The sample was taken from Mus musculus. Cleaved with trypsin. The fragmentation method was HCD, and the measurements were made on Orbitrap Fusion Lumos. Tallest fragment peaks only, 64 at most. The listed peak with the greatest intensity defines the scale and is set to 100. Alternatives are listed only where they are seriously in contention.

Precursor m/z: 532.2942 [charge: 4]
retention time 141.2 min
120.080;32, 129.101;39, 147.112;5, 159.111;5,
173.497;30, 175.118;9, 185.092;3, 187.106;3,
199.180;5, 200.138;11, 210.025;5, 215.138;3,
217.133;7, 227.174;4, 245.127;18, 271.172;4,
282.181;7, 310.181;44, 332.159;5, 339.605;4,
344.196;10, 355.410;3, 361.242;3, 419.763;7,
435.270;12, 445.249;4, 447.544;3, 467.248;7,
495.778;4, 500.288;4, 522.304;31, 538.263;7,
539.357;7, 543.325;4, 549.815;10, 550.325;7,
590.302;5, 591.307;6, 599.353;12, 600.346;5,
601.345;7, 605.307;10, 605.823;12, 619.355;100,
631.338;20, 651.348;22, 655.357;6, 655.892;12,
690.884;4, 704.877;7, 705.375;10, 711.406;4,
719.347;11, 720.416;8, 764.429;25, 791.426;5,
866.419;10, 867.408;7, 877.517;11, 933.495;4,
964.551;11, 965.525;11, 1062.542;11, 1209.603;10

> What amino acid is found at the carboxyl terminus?
That is arginine (R).

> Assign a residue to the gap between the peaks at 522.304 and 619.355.
The match is proline (P): gap 97.051, residue mass 97.053.

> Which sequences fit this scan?
AKPFVPNVHAAEFVPSFLR, high, 99%

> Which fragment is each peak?
619.355 is y5+ | 310.181 is y5++ | 120.080 is immonium F | 522.304 is y4+ | 651.348 is b18+++ | 631.338 is b12++ | 245.127 is int. PF | 435.270 is y3+ | 200.138 is b2+ | 344.196 is int. PFV | 705.375 is b13++ isotope | 175.118 is y1+ | 704.877 is b13++ | 217.133 is int. PF-CO | 601.345 is y5-H2O+ | 332.159 is int. PSF | 590.302 is int. PNVHAA | 271.172 is y2-NH3+ | 495.778 is b9++ | 543.325 is b5+ | 185.092 is int. PS

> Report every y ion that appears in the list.
y1, y3, y4 and y5.